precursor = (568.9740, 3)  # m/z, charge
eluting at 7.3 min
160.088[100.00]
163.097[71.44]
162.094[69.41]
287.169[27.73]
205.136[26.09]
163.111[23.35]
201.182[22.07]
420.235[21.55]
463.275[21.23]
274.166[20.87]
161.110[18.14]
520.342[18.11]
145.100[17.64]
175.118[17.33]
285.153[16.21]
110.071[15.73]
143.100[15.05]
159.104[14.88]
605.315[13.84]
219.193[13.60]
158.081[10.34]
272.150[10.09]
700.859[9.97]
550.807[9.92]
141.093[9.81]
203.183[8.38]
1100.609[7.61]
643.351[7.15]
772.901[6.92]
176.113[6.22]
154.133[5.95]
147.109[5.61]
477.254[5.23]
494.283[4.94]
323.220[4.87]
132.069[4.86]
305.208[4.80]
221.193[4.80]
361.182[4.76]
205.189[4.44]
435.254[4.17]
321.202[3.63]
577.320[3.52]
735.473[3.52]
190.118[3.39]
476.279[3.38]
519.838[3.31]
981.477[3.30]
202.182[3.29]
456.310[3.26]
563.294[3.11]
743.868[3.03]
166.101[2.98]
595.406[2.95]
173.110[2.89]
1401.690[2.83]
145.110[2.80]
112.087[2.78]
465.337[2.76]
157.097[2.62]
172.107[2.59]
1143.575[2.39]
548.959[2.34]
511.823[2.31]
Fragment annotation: 175.118 = y1 +R, 361.182 = y3 +GE, 494.283 = y6^2+ +GHK(+304.21), 1100.609 = y7 +P(+15.99), 550.807 = y7^2+, 643.351 = y9^2+ +GQ, 420.235 = b1 +(+304.21)-D, 477.254 = b2 +G, 605.315 = b3 +Q, 577.320 = a3, 563.294 = prec-17^3+, 110.071 = imm. H, 112.087 = imm. R-17
Ranked matches:
#1 (+304.21)-DGQP(+15.99)GHK(+304.21)GER | 40%
Precursor neutral mass: 1703.900 Da

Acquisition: Source species: Homo sapiens. Conditions of this sample: material: uterosacral ligament connective tissue. The digesting enzyme was trypsin. MS instrument: Q Exactive.